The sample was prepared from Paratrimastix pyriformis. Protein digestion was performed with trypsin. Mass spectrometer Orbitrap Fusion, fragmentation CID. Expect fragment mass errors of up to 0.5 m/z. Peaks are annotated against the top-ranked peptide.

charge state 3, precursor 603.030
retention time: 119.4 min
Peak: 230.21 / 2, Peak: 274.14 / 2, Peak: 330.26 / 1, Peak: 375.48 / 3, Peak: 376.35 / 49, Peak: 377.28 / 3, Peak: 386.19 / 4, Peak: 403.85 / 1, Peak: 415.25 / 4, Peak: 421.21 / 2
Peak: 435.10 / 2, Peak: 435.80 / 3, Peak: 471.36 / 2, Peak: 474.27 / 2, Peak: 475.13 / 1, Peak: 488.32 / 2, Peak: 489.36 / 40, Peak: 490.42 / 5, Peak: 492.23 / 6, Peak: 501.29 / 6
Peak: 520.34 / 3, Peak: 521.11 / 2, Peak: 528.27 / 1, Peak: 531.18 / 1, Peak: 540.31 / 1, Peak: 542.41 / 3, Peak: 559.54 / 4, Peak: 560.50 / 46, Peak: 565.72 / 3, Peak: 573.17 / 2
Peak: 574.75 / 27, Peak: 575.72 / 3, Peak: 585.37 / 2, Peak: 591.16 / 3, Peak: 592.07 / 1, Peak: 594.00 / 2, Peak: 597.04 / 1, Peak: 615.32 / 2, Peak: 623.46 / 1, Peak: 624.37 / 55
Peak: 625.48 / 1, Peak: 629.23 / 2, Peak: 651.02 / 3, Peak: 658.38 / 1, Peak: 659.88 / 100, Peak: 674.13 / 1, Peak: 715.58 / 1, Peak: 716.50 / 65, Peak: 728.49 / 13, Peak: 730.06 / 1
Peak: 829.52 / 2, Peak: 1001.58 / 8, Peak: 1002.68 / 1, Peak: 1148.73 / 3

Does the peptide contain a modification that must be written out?
Yes (a TMT 6/10/11-plex tag on the N-terminus and a TMT 6/10/11-plex tag on K13).

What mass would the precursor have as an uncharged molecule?
It comes to 1806.068 Da, via (m/z − 1.00728) × 3.

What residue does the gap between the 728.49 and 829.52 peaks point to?
Observed 101.03, residue mass 101.05, matched to threonine (T).

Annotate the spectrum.
- y1 +K[+229.1629], 376.35
- y2 +I, 489.36
- y3 +A, 560.50
- b5, 728.49
- b6 +T, 829.52
- b6 2+, 415.25
- b8 +GD, 1001.58
- b8 2+, 501.29
- b9 +F, 1148.73
- b9 2+, 574.75
- b10 2+ +V, 624.37
- b11 2+ +A, 659.88
- b12 2+ +I, 716.50
- y2-H2O, 471.36
- y3-H2O, 542.41
- b8-H2O 2+, 492.23
- b10-H2O 2+, 615.32
- b11-H2O 2+, 651.02
- y1 isotope, 377.28
- y2 isotope, 490.42
- b8 isotope, 1002.68

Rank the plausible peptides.
[+229.1629]-AINTVTGDFVAIK[+229.1629]
Conf.: 99%

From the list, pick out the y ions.
y1, y2 and y3.

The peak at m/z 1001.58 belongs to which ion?
Ion: b8. m/z: 1001.58. Corresponds to the first 8 residues (AINTVTGD), charge 1+.